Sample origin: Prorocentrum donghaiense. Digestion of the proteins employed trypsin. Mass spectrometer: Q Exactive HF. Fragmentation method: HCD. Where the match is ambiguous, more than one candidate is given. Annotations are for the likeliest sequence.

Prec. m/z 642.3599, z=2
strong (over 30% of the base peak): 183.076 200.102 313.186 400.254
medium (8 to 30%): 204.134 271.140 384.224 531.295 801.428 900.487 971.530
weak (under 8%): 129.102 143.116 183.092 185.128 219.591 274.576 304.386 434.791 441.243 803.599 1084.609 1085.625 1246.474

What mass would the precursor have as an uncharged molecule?
The expression (m/z − 1.00728) × 2 evaluates to 1282.705 Da.

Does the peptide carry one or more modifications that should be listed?
No modification to report.

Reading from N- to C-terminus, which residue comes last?
Lysine, written K.

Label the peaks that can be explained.
129.102 → y1-H2O
183.076 → b2-NH3
185.128 → internal-LA
200.102 → b2
204.134 → y2
271.140 → internal-VGN
313.186 → b3
384.224 → b4
400.254 → y4
531.295 → y5
801.428 → y8
900.487 → y9
971.530 → y10
1084.609 → y11

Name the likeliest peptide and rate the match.
AQLAVGNVMPVGK, 99%

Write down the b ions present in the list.
b2, b3 and b4.

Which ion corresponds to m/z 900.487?
At m/z 900.487: y9, corresponding to the last 9 residues (VGNVMPVGK), charge 1+.

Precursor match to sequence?
Since the calculated m/z is 642.3606, the error works out to -1.2 ppm.